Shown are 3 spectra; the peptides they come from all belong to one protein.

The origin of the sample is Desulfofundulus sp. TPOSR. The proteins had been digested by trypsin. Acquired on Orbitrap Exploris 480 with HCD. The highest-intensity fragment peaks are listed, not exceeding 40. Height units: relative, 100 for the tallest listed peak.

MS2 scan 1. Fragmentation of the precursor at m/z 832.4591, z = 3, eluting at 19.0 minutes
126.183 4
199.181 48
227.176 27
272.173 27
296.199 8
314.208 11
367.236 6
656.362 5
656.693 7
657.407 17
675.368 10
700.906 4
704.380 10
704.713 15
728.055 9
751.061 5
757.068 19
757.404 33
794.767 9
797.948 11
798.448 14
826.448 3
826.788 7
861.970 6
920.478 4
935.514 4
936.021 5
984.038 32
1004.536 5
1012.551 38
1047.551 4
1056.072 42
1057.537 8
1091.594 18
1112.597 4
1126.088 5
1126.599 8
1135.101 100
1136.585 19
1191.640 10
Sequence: ILSASGPFQGHLVRPYDKKEPR [99%]
Fragment assignments: a2 = 199.181; b2 = 227.176; y2 = 272.173; b3-H2O = 296.199; b3 = 314.208; b4-H2O = 367.236; y5 = 657.407; y11++ = 700.906; y19+++ = 728.055; y20+++ = 757.068; y20+++ M+1 = 757.404; y21+++ = 794.767; y13++ = 797.948; y13++ M+1 = 798.448; parent-H2O+++ = 826.448; parent-NH3+++ = 826.788; y14++ = 861.970; y15++ = 935.514; y15++ M+1 = 936.021; b18++ = 984.038; y17++ = 1012.551; y18-NH3++ = 1047.551; y18++ = 1056.072; y19++ = 1091.594; b20++ = 1112.597; y20-H2O++ = 1126.088; y20-H2O++ M+1 = 1126.599; y20++ = 1135.101; y21++ = 1191.640

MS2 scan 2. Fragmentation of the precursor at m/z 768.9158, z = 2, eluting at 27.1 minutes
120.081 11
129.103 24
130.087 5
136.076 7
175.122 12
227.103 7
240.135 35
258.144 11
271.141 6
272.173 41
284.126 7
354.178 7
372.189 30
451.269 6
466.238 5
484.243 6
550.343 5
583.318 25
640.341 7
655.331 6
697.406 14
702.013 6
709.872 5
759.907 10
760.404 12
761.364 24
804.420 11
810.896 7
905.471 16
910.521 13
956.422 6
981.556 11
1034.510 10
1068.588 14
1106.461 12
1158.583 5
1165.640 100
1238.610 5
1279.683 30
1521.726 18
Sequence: EKNPSANVFVLYR [99%]
Fragment assignments: imm. F = 120.081; imm. Y = 136.076; y1 = 175.122; b2-H2O = 240.135; b2 = 258.144; b3-H2O = 354.178; b3 = 372.189; y3 = 451.269; y4 = 550.343; y10++ = 583.318; y11++ = 640.341; y5 = 697.406; parent-H2O++ = 759.907; parent-NH3++ = 760.404; y7 = 910.521; y8 = 981.556; y9 = 1068.588; y10 = 1165.640; y11 = 1279.683

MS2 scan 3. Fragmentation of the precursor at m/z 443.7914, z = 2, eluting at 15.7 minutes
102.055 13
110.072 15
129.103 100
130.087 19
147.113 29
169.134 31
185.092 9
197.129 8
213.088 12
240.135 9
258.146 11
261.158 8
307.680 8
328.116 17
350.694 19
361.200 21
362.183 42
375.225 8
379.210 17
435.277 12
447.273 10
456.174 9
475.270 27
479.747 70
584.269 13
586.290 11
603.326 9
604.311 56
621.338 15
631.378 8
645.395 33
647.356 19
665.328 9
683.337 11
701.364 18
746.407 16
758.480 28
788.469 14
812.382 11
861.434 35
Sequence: KLGLTLNK [95%]
Fragment assignments: y1-H2O = 129.103; y1-NH3 = 130.087; y1 = 147.113; y2 = 261.158; parent-NH3++ = 435.277; y6 = 645.395; y7 = 758.480

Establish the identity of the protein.
Heterodisulfide reductase subunit A (SAMN02745219_00967, A0A1M6DM15, Desulfofundulus thermosubterraneus).

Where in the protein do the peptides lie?
ILSASGPFQGHLVRPYDKKEPR (211-232), KLGLTLNK (361-368), EKNPSANVFVLYR (759-771).

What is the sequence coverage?
43 of 991 amino acid residues (4%).